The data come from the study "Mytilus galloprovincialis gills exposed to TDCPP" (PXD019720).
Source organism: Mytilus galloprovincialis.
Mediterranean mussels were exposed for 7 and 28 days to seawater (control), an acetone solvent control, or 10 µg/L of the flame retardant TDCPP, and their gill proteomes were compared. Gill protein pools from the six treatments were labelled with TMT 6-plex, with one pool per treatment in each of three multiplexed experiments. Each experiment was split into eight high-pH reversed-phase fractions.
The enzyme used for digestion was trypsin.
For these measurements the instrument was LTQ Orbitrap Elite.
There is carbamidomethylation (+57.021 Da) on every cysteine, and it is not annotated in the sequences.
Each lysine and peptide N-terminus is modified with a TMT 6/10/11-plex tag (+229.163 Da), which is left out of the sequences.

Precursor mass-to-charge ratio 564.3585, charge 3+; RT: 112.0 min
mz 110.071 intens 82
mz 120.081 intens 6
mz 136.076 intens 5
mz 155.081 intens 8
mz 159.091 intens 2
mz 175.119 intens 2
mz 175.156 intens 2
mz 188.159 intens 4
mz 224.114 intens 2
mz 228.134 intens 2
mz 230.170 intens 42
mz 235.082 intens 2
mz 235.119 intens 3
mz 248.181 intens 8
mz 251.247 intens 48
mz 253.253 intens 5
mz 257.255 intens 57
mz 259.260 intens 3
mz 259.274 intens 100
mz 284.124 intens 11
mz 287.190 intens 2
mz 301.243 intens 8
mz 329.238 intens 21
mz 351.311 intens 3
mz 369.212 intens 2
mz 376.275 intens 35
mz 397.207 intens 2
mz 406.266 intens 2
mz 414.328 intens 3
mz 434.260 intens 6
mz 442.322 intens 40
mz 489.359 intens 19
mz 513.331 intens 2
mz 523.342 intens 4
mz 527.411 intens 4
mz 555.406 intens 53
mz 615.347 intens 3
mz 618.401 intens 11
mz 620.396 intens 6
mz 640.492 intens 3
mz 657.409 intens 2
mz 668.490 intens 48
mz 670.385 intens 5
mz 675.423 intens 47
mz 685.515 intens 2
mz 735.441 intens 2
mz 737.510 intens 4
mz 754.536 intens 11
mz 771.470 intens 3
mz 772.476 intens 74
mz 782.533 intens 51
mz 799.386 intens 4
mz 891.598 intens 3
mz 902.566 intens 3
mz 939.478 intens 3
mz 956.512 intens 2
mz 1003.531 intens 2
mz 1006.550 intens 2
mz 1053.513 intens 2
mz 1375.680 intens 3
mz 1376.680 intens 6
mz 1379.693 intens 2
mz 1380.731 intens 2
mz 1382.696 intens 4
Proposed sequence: VIILNHPGEIK
Assignment confidence: high
Other contenders: -
Mods: only the fixed ones | Formula: C73[13C]8H137N17[15N]2O19 | Calculated monoisotopic mass: 1690.0547 Da | Share of listed intensity explained: 64% | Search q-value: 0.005 | From protein: Elongation factor 1-alpha (EF1-alpha, Q6BD10) | Location: 344-354 | Precursor neutral mass: 1690.054 Da | Peptide ends: one end was not made by the enzyme
Identified fragments: 376.275 is y1+; 489.359 is y2+; 618.401 is y3+; 675.423 is y4+; 772.476 is y5+; 329.238 is b1+; 442.322 is b2+; 555.406 is b3+; 668.490 is b4+; 782.533 is b5+; 657.409 is y4-H2O+; 1006.550 is y7-NH3+; 902.566 is b6-NH3+; 301.243 is a1+; 414.328 is a2+; 527.411 is a3+; 640.492 is a4+; 754.536 is a5+; 155.081 is internal PG; 228.134 is internal LN; 235.119 is internal HP; 284.124 is internal PGE; 397.207 is internal PGEI; 110.071 is imm. H; 230.170 is tag ion